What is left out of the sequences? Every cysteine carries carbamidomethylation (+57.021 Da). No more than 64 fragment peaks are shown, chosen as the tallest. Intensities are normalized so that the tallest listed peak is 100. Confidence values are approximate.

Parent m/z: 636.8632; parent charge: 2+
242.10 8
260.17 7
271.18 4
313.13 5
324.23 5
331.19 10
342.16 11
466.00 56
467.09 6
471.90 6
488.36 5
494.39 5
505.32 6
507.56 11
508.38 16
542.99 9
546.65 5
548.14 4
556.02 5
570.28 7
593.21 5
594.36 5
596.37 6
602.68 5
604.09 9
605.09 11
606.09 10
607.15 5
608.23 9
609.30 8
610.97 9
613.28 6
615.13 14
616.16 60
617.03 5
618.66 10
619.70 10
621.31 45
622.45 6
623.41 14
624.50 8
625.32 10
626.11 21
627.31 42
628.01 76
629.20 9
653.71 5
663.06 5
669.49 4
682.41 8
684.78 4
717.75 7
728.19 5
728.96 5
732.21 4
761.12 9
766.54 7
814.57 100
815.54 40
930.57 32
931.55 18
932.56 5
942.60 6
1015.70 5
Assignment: TSAAKPLVSAATR [99%]
Modified residues: none
Elemental formula: C54H97N17O18
Monoisotopic mass: 1271.7197 Da
Mass error: -6.2 ppm
Explained intensity: 34%
Bond coverage: 6 of 12
Neutral mass: 1271.712 Da
Stretches of unproven order: T1-S2, P6-L7, S9-R13
Interpreted peaks: y8 814.57, parent-H2O 2+ 628.01, y8 iso1 815.54, y10 2+ 507.56, b4 331.19, y11 2+ 542.99, b3-H2O 242.10, b3 260.17, y9 942.60, y5 505.32, y9 2+ 471.90, b4-H2O 313.13, y5-NH3 488.36, b7 669.49

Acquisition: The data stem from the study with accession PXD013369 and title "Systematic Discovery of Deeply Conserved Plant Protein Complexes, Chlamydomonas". The sample material stems from Chlamydomonas reinhardtii. Sample conditions: run type: fraction series; strain: UTEX 2337 (cell wall-less); material: whole cells; extract: nuclear extract (CelLytic PN kit); method: size exclusion fractionation (BioSep-SEC-s4000), Orbitrap Fusion; fraction: 34. The proteins had been digested by trypsin. Fragment masses are of low resolution, good to about 0.5 m/z.